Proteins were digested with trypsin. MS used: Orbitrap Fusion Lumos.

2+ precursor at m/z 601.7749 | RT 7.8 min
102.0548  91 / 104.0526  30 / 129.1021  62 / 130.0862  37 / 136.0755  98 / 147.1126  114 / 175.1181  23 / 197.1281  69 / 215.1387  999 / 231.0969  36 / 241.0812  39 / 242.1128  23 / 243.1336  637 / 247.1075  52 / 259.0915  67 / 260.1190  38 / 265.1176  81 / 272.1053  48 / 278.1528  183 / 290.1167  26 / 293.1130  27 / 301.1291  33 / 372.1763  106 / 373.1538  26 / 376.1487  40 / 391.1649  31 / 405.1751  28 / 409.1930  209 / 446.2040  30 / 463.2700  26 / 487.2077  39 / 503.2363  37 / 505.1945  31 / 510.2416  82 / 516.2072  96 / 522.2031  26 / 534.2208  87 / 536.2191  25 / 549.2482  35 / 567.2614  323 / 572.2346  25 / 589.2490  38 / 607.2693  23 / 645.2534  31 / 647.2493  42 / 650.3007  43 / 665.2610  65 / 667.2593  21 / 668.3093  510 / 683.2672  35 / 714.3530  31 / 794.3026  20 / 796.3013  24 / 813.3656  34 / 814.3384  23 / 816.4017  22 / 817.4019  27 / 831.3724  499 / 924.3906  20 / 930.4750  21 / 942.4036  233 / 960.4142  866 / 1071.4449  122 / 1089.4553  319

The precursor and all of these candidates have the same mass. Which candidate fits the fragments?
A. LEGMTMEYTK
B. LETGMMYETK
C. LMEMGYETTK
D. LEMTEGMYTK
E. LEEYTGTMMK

Result: E, LEEYTGTMMK.

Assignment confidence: very high, 99%
Peak identities: imm. E = 102.0548, imm. M = 104.0526, y1-H2O = 129.1021, y1-NH3 = 130.0862, imm. Y = 136.0755, y1 = 147.1126, a2 = 215.1387, internal EE-CO = 231.0969, internal EE-H2O = 241.0812, b2 = 243.1336, internal YT-H2O = 247.1075, internal EE = 259.0915, internal YT = 265.1176, internal GTM-H2O = 272.1053, y2 = 278.1528, internal GTM = 290.1167, internal EY = 293.1130, b3 = 372.1763, internal TGTM = 391.1649, y3 = 409.1930, y4 = 510.2416, y5-H2O = 549.2482, y5 = 567.2614, y6-H2O = 650.3007, y6 = 668.3093, y7-H2O = 813.3656, y7-NH3 = 814.3384, y7 = 831.3724, y8-H2O = 942.4036, y8 = 960.4142, y9-H2O = 1071.4449, y9 = 1089.4553